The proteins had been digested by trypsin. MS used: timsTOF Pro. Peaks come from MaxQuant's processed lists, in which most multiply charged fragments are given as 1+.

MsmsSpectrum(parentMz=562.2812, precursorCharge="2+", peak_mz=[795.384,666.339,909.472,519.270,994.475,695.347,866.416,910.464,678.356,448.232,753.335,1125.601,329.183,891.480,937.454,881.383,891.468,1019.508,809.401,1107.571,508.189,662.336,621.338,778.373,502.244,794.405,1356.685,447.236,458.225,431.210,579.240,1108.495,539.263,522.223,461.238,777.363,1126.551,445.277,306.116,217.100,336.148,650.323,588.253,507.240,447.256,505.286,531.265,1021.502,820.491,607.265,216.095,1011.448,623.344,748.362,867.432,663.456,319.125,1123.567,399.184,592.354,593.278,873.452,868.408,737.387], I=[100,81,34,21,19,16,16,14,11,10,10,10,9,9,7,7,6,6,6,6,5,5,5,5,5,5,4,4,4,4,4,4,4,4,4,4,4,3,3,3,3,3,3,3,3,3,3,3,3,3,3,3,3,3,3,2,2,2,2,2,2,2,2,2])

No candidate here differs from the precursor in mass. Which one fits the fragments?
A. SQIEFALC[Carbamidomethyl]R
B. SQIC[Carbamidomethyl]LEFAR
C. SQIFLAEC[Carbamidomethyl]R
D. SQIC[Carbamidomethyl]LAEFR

Answer: A, SQIEFALC[Carbamidomethyl]R.

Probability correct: 99%
Interpreted peaks: 795.384 = y6, 666.339 = y5, 519.270 = y4, 448.232 = y3, 329.183 = b3, 1019.508 = y8-NH3, 502.244 = y4-NH3, 458.225 = b4, 431.210 = y3-NH3, 461.238 = internal-IEFA, 777.363 = y6-H2O, 216.095 = b2